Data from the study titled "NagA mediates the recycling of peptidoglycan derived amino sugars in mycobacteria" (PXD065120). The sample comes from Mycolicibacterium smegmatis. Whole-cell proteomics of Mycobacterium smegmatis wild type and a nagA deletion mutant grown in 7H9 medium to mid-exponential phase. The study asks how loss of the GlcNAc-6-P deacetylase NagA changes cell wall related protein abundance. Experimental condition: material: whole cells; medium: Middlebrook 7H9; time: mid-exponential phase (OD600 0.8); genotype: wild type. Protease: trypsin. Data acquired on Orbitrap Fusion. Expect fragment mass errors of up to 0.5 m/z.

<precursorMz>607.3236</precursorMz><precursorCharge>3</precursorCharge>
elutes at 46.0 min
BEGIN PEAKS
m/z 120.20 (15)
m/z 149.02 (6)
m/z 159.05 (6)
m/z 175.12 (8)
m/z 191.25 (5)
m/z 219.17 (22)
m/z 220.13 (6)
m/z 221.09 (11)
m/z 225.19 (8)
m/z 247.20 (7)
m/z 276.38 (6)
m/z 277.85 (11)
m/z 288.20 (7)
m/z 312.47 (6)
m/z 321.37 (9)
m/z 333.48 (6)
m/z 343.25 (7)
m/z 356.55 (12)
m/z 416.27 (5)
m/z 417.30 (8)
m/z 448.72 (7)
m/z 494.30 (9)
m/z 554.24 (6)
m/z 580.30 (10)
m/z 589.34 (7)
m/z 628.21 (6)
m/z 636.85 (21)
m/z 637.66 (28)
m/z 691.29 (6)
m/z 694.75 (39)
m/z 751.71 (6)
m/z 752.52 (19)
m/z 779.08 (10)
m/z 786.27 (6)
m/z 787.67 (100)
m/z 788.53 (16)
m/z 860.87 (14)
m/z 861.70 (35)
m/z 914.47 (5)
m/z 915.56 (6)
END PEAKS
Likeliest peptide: VFADDLQALRPHPGQR 99%
Mods: none; Elemental formula: C80H126N26O23; Precursor error: +0.0 ppm; Share of listed intensity explained: 47%; Backbone bonds with an ion: 7 of 15; Source protein: Histidine ammonia-lyase (hutH, A0QRN7); Position in protein: 239-254; Taxon: Mycolicibacterium smegmatis
Annotation:
787.67	y14++
694.75	y12++
219.17	a2
636.85	y11++
120.20	immonium F
860.87	y15++
580.30	y10++
175.12	y1
247.20	b2
343.25	y3-NH3
691.29	y6